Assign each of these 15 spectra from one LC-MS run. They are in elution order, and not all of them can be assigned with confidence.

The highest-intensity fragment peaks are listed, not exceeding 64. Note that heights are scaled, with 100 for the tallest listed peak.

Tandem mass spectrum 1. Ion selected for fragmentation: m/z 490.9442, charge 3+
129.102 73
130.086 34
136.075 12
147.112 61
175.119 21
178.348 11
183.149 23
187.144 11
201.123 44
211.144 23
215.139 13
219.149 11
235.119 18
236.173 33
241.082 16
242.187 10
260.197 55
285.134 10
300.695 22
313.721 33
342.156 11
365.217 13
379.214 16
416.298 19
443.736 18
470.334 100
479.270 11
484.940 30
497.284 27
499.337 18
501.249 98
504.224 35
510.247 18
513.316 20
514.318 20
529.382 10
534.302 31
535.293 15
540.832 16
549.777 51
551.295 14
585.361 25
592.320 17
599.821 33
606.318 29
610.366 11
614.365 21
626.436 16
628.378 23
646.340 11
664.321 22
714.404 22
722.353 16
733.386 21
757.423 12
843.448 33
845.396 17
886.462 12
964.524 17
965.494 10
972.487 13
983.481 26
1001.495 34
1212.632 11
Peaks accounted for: 147.112 [y1] | 260.197 [y2] | 187.144 [y3(2+)] | 470.334 [y4] | 585.361 [y5] | 714.404 [y6] | 843.448 [y7] | 972.487 [y8] | 499.337 [b4] | 628.378 [b5] | 757.423 [b6] | 379.214 [b6(2+)] | 886.462 [b7] | 443.736 [b7(2+)] | 1001.495 [b8] | 501.249 [b8(2+)] | 549.777 [b9(2+)] | 606.318 [b10(2+)] | 129.102 [y1-H2O] | 130.086 [y1-NH3] | 242.187 [y2-H2O] | 610.366 [b5-H2O] | 983.481 [b8-H2O] | 484.940 [p-H2O(3+)] | 183.149 [int PI-CO] | 211.144 [int PI] | 215.139 [int TL]
Shortlist: {"RKTLEEEDPIIK": "secure, 99%"}
Modified residues: none
Probable co-eluting peptide: HFGPAPGVPHSNTKPYVR, charge 4, m/z 491.01; its peaks: 175.119 [y1] | 285.134 [b2] | 342.156 [b3] | 510.247 [b5] | 534.302 [y4] | 664.321 [b7] | 964.524 [y8]

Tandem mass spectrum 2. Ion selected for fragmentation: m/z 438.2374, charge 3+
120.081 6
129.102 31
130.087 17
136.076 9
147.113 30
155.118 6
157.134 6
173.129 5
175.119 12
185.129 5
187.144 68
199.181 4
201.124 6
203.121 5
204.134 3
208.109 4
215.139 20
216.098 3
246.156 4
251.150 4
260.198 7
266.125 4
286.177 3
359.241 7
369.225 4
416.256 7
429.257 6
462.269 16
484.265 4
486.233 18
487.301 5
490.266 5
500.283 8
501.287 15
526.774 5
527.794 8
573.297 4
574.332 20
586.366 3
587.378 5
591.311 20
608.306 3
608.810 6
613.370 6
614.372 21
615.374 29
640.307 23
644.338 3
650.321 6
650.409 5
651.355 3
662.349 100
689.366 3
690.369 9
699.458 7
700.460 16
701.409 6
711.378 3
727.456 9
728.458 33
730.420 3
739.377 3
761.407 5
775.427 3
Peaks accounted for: 175.119 [y1] | 246.156 [y2] | 359.241 [y3] | 487.301 [y4] | 574.332 [y5] | 730.420 [y7] | 486.233 [b4] | 640.307 [b6] | 739.377 [b7] | 120.081 [b2-NH3(2+)] | 711.378 [a7]
Shortlist: {"RVDDPGVSQLAR": "probable, 90%"}
Modified residues: none

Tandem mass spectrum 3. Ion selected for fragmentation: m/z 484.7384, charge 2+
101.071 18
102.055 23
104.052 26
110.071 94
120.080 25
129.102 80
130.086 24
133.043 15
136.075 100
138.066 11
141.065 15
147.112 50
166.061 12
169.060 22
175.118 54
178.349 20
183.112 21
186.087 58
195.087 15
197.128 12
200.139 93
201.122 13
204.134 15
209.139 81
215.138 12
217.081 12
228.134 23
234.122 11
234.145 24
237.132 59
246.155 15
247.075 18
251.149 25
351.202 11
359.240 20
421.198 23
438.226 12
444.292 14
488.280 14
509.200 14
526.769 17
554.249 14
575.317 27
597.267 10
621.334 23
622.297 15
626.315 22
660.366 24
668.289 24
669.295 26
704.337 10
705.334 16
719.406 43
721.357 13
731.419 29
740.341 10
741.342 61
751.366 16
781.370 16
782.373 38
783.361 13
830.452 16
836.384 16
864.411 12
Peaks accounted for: 147.112 [y1] | 204.134 [y2] | 351.202 [y3] | 626.315 [y6] | 741.342 [y7] | 228.134 [b2] | 129.102 [y1-H2O] | 130.086 [y1-NH3] | 200.139 [a2] | 120.080 [imm. F]
Shortlist: {"NLDTSSFGK": "secure, 99%"}
Modified residues: none

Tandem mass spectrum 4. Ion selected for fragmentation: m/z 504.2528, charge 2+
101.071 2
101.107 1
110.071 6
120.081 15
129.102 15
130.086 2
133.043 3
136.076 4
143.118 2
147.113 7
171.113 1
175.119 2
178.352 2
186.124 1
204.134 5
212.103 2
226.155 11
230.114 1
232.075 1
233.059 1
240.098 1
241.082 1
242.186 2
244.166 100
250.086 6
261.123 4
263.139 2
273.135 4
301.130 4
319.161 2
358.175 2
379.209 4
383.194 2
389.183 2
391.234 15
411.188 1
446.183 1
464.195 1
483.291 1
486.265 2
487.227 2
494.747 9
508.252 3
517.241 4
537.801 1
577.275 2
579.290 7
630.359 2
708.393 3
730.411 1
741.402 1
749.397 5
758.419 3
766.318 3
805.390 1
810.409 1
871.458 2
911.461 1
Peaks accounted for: 250.086 [y2] | 766.318 [y7] | 242.186 [b2] | 483.291 [b5] | 630.359 [b6] | 758.419 [b7] | 232.075 [y2-H2O] | 101.107 [a1] | 101.071 [imm. Q] | 120.081 [imm. F] | 133.043 [imm. C(cam)]
Shortlist: {"KLPSGFQC(cam)A": "probable, 90%"}
Modified residues: carbamidomethylation on C8
Probable co-eluting peptide: QEGLAEGFR, charge 2, m/z 503.75; its peaks: 175.119 [y1] | 379.209 [y3] | 508.252 [y4] | 579.290 [y5] | 749.397 [y7]

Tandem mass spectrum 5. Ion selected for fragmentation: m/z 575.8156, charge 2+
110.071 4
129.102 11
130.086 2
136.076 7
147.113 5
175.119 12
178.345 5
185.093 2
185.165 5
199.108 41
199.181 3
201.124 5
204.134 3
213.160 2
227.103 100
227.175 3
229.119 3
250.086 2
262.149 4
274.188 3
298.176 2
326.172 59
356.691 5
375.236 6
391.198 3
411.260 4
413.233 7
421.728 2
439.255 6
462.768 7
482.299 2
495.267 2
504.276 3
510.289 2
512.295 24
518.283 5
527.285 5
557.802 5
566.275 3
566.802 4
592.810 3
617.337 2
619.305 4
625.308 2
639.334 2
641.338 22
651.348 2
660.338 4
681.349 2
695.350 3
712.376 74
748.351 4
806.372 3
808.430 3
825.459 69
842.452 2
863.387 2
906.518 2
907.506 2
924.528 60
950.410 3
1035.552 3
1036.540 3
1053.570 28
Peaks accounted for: 175.119 [y1] | 262.149 [y2] | 375.236 [y3] | 512.295 [y4] | 639.334 [b6] | 495.267 [y4-NH3] | 110.071 [imm. H]
Shortlist: {"EALLDPHLSR": "uncertain, 55%", "PMRSFARTGK": "outside chance, 5%"}
Probable co-eluting peptide: KPPSYSISDEDLESR, charge 3, m/z 574.94; its peaks: 504.276 [y4] | 619.305 [y5] | 660.338 [b6] | 748.351 [y6] | 950.410 [y8]

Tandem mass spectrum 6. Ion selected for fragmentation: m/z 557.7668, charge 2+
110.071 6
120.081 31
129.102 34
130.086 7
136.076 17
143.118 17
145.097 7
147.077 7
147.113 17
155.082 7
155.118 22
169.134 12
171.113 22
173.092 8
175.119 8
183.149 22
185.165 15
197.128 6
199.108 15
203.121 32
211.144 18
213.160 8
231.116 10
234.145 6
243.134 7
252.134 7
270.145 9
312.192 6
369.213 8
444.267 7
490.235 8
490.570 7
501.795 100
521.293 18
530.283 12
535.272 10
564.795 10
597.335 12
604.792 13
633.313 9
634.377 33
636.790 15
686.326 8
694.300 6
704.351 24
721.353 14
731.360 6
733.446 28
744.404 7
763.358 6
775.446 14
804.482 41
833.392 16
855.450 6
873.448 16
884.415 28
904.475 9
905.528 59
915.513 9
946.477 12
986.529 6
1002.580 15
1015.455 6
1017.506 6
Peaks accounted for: 147.113 [y1] | 234.145 [y2] | 535.272 [y5] | 721.353 [y6] | 884.415 [y7] | 1015.455 [y8] | 231.116 [b2] | 129.102 [y1-H2O] | 130.086 [y1-NH3] | 203.121 [a2] | 136.076 [imm. Y]
Shortlist: {"VMYWDSVSK": "probable, 90%"}
Modified residues: none
Probable co-eluting peptide: LPTAVLSTSVK, charge 2, m/z 558.34; its peaks: 211.144 [b2] | 312.192 [b3] | 521.293 [y5] | 634.377 [y6] | 733.446 [y7] | 804.482 [y8] | 905.528 [y9] | 1002.580 [y10]

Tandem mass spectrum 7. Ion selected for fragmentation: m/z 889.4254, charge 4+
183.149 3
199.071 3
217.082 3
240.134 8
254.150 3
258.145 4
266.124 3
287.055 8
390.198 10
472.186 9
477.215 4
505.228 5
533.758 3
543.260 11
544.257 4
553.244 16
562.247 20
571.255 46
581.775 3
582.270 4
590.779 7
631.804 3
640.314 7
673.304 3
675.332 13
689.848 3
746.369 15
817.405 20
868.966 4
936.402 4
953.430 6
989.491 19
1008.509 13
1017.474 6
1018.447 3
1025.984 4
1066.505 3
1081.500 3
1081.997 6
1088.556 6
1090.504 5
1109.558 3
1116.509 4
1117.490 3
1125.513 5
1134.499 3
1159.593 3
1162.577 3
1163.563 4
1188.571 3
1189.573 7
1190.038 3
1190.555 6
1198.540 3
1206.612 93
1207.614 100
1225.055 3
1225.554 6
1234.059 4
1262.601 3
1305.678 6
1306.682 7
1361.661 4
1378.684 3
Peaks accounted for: 390.198 [y4] | 505.228 [y5] | 562.247 [y6] | 675.332 [y7] | 746.369 [y8] | 817.405 [y9] | 989.491 [y11] | 1088.556 [y12] | 1159.593 [y13] | 266.124 [b2] | 953.430 [b9] | 477.215 [b9(2+)] | 1066.505 [b10] | 533.758 [b10(2+)] | 590.779 [b11(2+)] | 640.314 [b12(2+)] | 1378.684 [b13] | 689.848 [b13(2+)] | 1025.984 [b19(2+)] | 1090.504 [b20(2+)] | 1198.540 [b22(2+)] | 1234.059 [b23(2+)] | 258.145 [y2-H2O] | 936.402 [b9-NH3] | 581.775 [b11-H2O(2+)] | 582.270 [b11-NH3(2+)] | 1262.601 [b12-NH3] | 631.804 [b12-NH3(2+)] | 1361.661 [b13-NH3] | 1081.500 [b20-H2O(2+)] | 1081.997 [b20-NH3(2+)] | 1125.513 [b21-NH3(2+)] | 1190.038 [b22-NH3(2+)] | 1225.055 [b23-H2O(2+)] | 1225.554 [b23-NH3(2+)]
Shortlist: {"QHHTTGSGFINVVKEDNGEESEAVTAAAIGDGGEK": "secure, 98%"}
Modified residues: none

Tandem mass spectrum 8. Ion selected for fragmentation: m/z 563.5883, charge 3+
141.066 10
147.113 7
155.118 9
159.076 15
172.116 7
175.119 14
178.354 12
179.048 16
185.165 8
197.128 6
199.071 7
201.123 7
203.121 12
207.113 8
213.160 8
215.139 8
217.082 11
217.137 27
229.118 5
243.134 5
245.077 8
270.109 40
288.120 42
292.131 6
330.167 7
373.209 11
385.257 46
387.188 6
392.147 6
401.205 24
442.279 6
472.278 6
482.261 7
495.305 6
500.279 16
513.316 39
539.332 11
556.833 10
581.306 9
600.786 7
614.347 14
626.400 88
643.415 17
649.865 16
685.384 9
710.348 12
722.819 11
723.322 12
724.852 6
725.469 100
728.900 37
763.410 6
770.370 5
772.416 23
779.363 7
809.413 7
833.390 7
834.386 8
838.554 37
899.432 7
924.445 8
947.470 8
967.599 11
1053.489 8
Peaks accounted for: 147.113 [y1] | 581.306 [y4] | 710.348 [y5] | 809.413 [y6] | 924.445 [y7] | 1053.489 [y8] | 600.786 [y9(2+)] | 722.819 [y11(2+)] | 779.363 [y12(2+)] | 217.137 [a2] | 723.322 [y11(2+)+i]
Shortlist: {"MLDEFEDVEYDRK": "probable, 90%"}
Modified residues: none
Probable co-eluting peptide: ASEIVLQPIR, charge 2, m/z 563.34; its peaks: 159.076 [b2] | 175.119 [y1] | 288.120 [b3] | 385.257 [y3] | 401.205 [b4] | 513.316 [y4] | 626.400 [y5] | 725.469 [y6] | 838.554 [y7] | 967.599 [y8]

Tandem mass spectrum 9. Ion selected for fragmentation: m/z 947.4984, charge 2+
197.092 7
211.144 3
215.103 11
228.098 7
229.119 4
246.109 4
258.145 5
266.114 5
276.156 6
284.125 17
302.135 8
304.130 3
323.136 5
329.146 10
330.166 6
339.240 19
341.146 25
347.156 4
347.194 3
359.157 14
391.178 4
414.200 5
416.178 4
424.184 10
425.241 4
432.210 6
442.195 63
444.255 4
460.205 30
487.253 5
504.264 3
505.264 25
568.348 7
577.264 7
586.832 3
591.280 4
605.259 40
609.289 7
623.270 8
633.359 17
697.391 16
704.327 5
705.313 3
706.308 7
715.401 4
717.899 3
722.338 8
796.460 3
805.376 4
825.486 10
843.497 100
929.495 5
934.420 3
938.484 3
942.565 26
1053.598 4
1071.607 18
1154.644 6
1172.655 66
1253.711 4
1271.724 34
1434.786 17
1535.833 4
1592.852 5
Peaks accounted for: 276.156 [y2] | 347.194 [y3] | 505.264 [y5] | 633.359 [y6] | 843.497 [y8] | 942.565 [y9] | 1071.607 [y10] | 1172.655 [y11] | 586.832 [y11(2+)] | 1271.724 [y12] | 1434.786 [y13] | 717.899 [y13(2+)] | 1535.833 [y14] | 1592.852 [y15] | 215.103 [b2] | 302.135 [b3] | 359.157 [b4] | 460.205 [b5] | 623.270 [b6] | 722.338 [b7] | 258.145 [y2-H2O] | 330.166 [y3-NH3] | 487.253 [y5-H2O] | 825.486 [y8-H2O] | 1053.598 [y10-H2O] | 1154.644 [y11-H2O] | 1253.711 [y12-H2O] | 197.092 [b2-H2O] | 284.125 [b3-H2O] | 341.146 [b4-H2O] | 442.195 [b5-H2O] | 605.259 [b6-H2O] | 704.327 [b7-H2O] | 805.376 [b8-H2O] | 934.420 [b9-H2O] | 432.210 [a5] | 938.484 [p-H2O(2+)] | 211.144 [int PL] | 228.098 [int TSG-H2O] | 229.119 [int EV] | 246.109 [int TSG] | 339.240 [int PLK] | 347.156 [int TSGT] | 568.348 [int PLKGTA]
Shortlist: {"(ac)-ATSGTYVTEVPLKGTAEK": "secure, 99%"}
Modified residues: acetylation on the N-terminus

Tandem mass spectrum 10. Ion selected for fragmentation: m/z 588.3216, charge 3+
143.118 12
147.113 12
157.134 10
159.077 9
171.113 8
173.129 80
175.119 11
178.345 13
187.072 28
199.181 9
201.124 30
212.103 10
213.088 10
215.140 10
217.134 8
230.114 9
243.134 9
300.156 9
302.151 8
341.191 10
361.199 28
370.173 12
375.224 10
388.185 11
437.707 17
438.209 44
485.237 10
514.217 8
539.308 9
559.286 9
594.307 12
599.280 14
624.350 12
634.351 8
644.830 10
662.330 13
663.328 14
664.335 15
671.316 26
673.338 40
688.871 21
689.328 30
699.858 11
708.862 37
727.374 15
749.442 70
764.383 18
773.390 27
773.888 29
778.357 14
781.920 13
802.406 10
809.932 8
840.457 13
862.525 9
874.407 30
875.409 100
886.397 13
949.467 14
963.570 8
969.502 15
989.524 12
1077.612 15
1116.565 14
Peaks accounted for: 175.119 [y1] | 749.442 [y6] | 375.224 [y6(2+)] | 862.525 [y7] | 963.570 [y8] | 1077.612 [y9] | 539.308 [y9(2+)] | 781.920 [y13(2+)] | 201.124 [b2] | 173.129 [a2]
Shortlist: {"SIEENLNTLPHIVQR": "probable, 90%"}
Modified residues: none
Probable co-eluting peptide: QTSAPFGLEAGTAFELKEEGHK, charge 4, m/z 587.55; its peaks: 147.113 [y1] | 230.114 [b2] | 341.191 [y3] | 388.185 [b4] | 485.237 [b5] | 599.280 [y5] | 689.328 [b7] | 727.374 [y6] | 802.406 [b8] | 840.457 [y7] | 969.502 [y8] | 1116.565 [y9]

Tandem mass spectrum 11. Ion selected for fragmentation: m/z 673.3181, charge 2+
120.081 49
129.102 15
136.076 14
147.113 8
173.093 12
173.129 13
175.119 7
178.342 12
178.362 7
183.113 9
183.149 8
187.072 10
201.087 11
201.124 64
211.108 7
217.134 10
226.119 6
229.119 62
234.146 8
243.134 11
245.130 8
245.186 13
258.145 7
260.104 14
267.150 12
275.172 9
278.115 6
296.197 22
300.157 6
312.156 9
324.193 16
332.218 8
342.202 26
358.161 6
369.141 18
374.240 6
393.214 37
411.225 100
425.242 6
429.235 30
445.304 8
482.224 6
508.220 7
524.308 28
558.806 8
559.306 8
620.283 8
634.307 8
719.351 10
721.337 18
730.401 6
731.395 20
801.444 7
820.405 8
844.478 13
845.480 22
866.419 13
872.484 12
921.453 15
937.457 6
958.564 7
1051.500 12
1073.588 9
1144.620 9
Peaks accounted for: 175.119 [y1] | 620.283 [y5] | 719.351 [y6] | 866.419 [y7] | 937.457 [y8] | 1051.500 [y9] | 267.150 [a2] | 120.081 [imm. F]
Shortlist: {"FFNAFVEAMNR": "probable, 90%"}
Modified residues: none

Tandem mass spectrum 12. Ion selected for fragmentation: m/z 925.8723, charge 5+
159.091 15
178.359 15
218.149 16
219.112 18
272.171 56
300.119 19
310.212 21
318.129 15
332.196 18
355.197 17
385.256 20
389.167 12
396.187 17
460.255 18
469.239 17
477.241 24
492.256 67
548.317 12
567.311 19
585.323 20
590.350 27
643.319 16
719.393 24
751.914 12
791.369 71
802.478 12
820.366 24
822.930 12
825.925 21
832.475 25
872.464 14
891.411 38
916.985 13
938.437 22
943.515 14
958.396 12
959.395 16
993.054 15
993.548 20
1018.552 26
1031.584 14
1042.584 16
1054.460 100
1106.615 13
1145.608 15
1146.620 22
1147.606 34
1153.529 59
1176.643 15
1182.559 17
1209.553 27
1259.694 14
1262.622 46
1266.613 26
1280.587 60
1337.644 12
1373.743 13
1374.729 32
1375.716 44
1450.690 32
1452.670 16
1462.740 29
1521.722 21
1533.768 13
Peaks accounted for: 492.256 [y4] | 791.369 [y7] | 396.187 [y7(2+)] | 938.437 [y8] | 1182.559 [y10] | 943.515 [b17(2+)] | 993.054 [b18(2+)] | 1042.584 [b19(2+)] | 1106.615 [b20(2+)] | 385.256 [b7-H2O(2+)] | 159.091 [imm. W] | 993.548 [b18(2+)+i]
Shortlist: {"KIPVLVHNGKPVC(cam)ESLNVVQYVDEAWPEKNPFFPSDPYGR": "uncertain, 60%"}

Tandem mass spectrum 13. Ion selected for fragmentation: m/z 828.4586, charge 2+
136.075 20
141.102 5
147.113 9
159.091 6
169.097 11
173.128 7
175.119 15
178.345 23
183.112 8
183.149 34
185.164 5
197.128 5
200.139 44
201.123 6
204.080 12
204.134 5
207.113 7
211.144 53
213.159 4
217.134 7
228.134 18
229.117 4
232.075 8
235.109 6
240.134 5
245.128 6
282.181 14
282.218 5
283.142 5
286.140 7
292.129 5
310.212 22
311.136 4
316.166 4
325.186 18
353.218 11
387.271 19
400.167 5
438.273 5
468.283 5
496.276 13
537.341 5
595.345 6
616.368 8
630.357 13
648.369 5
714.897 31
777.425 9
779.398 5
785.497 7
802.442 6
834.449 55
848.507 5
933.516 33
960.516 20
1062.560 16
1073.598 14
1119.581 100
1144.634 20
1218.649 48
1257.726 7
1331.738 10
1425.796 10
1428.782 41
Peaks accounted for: 175.119 [y1] | 387.271 [y3] | 630.357 [y6] | 777.425 [y7] | 834.449 [y8] | 933.516 [y9] | 1062.560 [y10] | 1119.581 [y11] | 1218.649 [y12] | 1331.738 [y13] | 1428.782 [y14] | 714.897 [y14(2+)] | 228.134 [b2] | 325.186 [b3] | 438.273 [b4] | 537.341 [b5] | 200.139 [a2] | 183.149 [int LP-CO] | 185.164 [int LV-CO] | 201.123 [int EV-CO] | 211.144 [int LP] | 213.159 [int LV] | 229.117 [int EV] | 286.140 [int VGE] | 310.212 [int PLV] | 496.276 [int PLVGE] | 595.345 [int PLVGEV]
Shortlist: {"NLPLVGEVGFGADLVR": "secure, 99%"}
Modified residues: none

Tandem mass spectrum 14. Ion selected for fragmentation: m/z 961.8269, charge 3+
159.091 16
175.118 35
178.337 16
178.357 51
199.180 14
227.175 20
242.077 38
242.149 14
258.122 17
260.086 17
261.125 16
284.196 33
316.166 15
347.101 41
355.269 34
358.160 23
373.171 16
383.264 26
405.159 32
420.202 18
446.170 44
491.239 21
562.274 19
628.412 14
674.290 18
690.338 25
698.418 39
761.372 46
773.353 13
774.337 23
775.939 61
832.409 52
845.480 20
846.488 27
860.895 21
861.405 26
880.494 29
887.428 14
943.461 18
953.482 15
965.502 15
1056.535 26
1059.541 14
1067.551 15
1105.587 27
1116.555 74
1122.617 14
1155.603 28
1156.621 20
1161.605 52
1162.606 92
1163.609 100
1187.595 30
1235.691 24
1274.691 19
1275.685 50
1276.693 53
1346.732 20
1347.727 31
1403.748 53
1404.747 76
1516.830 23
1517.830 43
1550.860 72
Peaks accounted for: 175.118 [y1] | 420.202 [y3] | 491.239 [y4] | 562.274 [y5] | 690.338 [y6] | 761.372 [y7] | 832.409 [y8] | 1059.541 [y10] | 1116.555 [y11] | 1187.595 [y12] | 227.175 [b2] | 284.196 [b3] | 383.264 [b4] | 1056.535 [b10] | 1155.603 [b11] | 199.180 [a2] | 355.269 [a4] | 242.149 [int LAG] | 358.160 [int IED]
Shortlist: {"ILGVPTSEC(cam)VVIEDALAGVQAAQAANMR": "secure, 99%"}
Modified residues: carbamidomethylation on C9

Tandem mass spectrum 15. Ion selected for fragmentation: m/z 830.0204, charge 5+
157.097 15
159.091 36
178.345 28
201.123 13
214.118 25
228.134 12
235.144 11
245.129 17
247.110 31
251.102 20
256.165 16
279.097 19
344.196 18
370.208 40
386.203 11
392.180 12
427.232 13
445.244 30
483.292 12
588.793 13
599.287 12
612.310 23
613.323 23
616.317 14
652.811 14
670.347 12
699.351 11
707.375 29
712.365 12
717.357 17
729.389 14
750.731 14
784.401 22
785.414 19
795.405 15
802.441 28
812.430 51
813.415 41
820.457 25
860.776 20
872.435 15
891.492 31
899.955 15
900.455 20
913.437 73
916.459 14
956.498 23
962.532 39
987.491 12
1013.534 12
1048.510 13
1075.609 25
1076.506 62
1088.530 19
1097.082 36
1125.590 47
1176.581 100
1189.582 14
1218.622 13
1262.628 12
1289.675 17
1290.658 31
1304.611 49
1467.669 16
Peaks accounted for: 707.375 [y6] | 820.457 [y7] | 891.492 [y8] | 962.532 [y9] | 1075.609 [y10] | 899.955 [y17(2+)] | 956.498 [y18(2+)] | 1097.082 [y21(2+)] | 1125.590 [y22(2+)] | 750.731 [y22(3+)] | 1218.622 [y23(2+)] | 1290.658 [y25(2+)] | 860.776 [y25(3+)] | 613.323 [b5] | 670.347 [b6] | 784.401 [b7] | 913.437 [b8] | 1076.506 [b9] | 1189.582 [b10] | 1304.611 [b11] | 652.811 [b11(2+)] | 1467.669 [b12] | 802.441 [y7-H2O] | 1262.628 [b23-H2O(2+)] | 1048.510 [a9] | 157.097 [int VG] | 251.102 [int DY-CO] | 256.165 [int LAA] | 279.097 [int DY] | 392.180 [int YID] | 159.091 [imm. W] | 900.455 [y17(2+)+i]
Shortlist: {"IRDIDGNEYIDYVGSWGPAIIGHADDEVLAALAETMKK": "secure, 99%"}
Modified residues: none

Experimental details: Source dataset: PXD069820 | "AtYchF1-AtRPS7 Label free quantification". The sample was prepared from Arabidopsis thaliana. Label-free proteomics of Arabidopsis seedlings overexpressing AtYchF1 or AtRPS7 in their respective knockdown mutant backgrounds. Lines expressing interaction-deficient mutant forms are included to assess the functional significance of the YchF1–RPS7 interaction, with Columbia wild type as a control. Proteolysis: trypsin. Measured on Orbitrap Fusion Lumos (HCD).